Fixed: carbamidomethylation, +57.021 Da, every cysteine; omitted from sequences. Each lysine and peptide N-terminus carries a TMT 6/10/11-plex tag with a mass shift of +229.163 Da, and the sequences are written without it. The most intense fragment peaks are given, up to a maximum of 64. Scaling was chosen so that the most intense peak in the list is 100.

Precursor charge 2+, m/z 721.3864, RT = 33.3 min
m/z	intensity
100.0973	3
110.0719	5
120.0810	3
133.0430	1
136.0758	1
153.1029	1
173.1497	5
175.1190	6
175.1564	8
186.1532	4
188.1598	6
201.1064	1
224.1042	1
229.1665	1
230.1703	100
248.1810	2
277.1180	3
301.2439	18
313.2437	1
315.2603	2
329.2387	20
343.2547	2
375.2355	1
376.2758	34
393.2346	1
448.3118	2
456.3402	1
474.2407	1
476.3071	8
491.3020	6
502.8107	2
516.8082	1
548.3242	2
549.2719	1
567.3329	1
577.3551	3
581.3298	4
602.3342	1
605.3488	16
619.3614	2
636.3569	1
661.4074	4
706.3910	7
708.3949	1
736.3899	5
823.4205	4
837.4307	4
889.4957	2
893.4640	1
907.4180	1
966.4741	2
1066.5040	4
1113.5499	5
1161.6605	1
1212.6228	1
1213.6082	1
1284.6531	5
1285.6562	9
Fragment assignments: y1 +K (376.2758), y2 +D (491.3020), y3 +Q (619.3614), y4 +S (706.3910), y5 +M (837.4307), y6 +E (966.4741), y7 +F (1113.5499), b1 +V (329.2387), b2 +F (476.3071), b3 +E (605.3488), b4 +M (736.3899), b5 +S (823.4205), b7 +QD (1066.5040), y3-NH3 (602.3342), a1 (301.2439), a2 (448.3118), a3 (577.3551), a4 (708.3949), int FE (277.1180), imm. F (120.0810), whole tag (230.1703)
Candidate: VFEMSQDK
Match confidence: 0.99
Runners-up: none
Calculated mass: 1440.7688 Da
Error: -7.3 ppm
Intensity explained: 72%
Cleavages seen: 7 of 7
Measured neutral mass: 1440.758 Da

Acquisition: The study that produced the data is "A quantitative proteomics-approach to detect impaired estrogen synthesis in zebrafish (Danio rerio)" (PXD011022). Source species: Danio rerio. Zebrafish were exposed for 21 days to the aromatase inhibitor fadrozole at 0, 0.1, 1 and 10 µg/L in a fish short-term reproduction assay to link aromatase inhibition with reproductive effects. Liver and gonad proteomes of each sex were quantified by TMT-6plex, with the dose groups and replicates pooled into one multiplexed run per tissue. Sample conditions: material: testis; time: 21 days exposure. The proteins underwent trypsin digestion. Instrument for these spectra: Q Exactive.